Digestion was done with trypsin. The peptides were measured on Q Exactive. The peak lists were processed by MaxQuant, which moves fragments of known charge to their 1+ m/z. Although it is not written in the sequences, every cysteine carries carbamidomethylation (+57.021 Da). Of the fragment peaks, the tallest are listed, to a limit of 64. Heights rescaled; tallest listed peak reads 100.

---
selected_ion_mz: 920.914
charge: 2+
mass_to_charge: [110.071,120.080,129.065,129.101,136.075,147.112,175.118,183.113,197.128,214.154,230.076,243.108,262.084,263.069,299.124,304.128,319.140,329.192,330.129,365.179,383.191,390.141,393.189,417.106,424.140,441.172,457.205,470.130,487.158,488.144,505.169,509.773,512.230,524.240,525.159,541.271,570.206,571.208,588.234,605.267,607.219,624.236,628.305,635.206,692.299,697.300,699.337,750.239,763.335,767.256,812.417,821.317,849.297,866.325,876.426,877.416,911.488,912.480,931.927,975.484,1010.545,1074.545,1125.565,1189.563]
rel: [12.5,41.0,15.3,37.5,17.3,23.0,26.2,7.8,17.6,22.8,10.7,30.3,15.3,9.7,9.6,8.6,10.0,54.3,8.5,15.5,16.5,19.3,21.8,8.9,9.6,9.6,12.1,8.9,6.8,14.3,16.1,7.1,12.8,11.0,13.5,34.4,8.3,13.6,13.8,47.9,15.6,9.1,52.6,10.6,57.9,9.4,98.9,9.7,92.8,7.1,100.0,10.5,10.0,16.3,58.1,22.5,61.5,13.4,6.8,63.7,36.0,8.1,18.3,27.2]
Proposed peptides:
- AGNM[Oxidation]DFDVVIASPDAM[Oxidation]R: 99%
PTMs: oxidation on M4 and oxidation on M16 | Chemical formula: C76H121N21O28S2 | Calculated monoisotopic mass: 1839.8131 Da | Matched intensity: 69% | Residues whose order the peaks leave open: A1-G2, P13-D14, A15-M16
Fragment assignments: 120.080 = imm(F), 129.065 = b2+, 175.118 = y1+, 243.108 = b3+, 329.192 = y3-CH4SO+, 390.141 = b4+, 393.189 = y3+, 441.172 = b5-CH4SO+, 487.158 = b5-H2O+, 488.144 = b5-NH3+, 505.169 = b5+, 525.159 = internal M[Oxidation]DFD, 541.271 = y5-CH4SO+, 588.234 = y5-NH3+, 605.267 = y5+, 628.305 = y6-CH4SO+, 635.206 = b6-NH3+, 692.299 = y6+, 699.337 = y7-CH4SO+, 750.239 = b7-NH3+, 763.335 = y7+, 767.256 = b7+, 812.417 = y8-CH4SO+, 849.297 = b8-NH3+, 866.325 = b8+, 876.426 = y8+, 911.488 = y9-CH4SO+, 975.484 = y9+, 1074.545 = y10+, 1189.563 = y11+